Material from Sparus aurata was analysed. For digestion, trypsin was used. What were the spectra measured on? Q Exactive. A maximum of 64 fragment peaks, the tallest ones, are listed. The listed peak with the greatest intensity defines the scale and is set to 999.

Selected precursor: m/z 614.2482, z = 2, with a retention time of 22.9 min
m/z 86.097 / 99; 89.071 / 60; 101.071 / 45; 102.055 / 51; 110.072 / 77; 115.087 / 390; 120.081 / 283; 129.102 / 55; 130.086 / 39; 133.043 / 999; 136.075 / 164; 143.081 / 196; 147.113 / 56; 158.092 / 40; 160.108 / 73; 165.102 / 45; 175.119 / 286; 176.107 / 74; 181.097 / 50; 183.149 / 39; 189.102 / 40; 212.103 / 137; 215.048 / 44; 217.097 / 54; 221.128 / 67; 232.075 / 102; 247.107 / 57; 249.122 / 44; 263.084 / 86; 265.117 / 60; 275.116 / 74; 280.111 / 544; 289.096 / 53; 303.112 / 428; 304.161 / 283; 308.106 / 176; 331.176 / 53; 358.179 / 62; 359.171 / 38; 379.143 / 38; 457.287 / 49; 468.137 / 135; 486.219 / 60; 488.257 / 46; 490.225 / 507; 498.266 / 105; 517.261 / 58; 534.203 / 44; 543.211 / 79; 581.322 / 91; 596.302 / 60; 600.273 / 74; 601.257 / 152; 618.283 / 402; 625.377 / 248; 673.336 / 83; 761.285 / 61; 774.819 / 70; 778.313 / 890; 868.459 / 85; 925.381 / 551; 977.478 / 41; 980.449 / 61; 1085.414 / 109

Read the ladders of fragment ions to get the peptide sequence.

Given a precursor m/z of 614.2482 and a charge of 2+, the neutral mass equals 1226.482 Da.

In the y series, reading runs from the C-terminus and begins at water plus a proton (19.018):
y1 175.119: +156.101 = R
y2 304.161: +129.042 = E
y ion 490.225: +186.064 = perhaps W, or A + D, or E + G (order unknown)
y ion 618.283: +128.058 = Q
y ion 778.313: +160.030 = C(+57.02)
y ion 925.381: +147.068 = F
y ion 1085.414: +160.033 = C(+57.02)
From the final y ion to the whole peptide (MH+): 142.08 = maybe A + A

We read the b series from the N-terminus, starting from a proton (1.007):
b2 143.081: +142.074 = maybe A + A
b3 303.112: +160.031 = C(+57.02)

Result: [142.074 Da]C(cam)FC(cam)Q[186.064 Da]ER, incomplete where a mass is shown.

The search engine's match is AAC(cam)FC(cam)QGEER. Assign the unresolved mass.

The gap of 142.074 is AA, calculated 142.074.
The gap of 186.064 is GE, calculated 186.064.
Calculated mass 1226.481 Da; observed 1226.482 Da.

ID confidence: 99%
What each peak is: Q immonium = 101.071, E immonium = 102.055, a2+ = 115.087, F immonium = 120.081, C(cam) immonium = 133.043, b2+ = 143.081, y1-NH3+ = 158.092, y1+ = 175.119, AC(cam) internal = 232.075, a3+ = 275.116, C(cam)F-CO internal = 280.111, C(cam)Q internal = 289.096, b3+ = 303.112, y2+ = 304.161, C(cam)F internal = 308.106, AC(cam)F internal = 379.143, C(cam)FC(cam) internal = 468.137, y4+ = 490.225, y8-H2O++ = 534.203, y8++ = 543.211, y5-H2O+ = 600.273, y5-NH3+ = 601.257, y5+ = 618.283, y6-NH3+ = 761.285, y6+ = 778.313, y7+ = 925.381, y8+ = 1085.414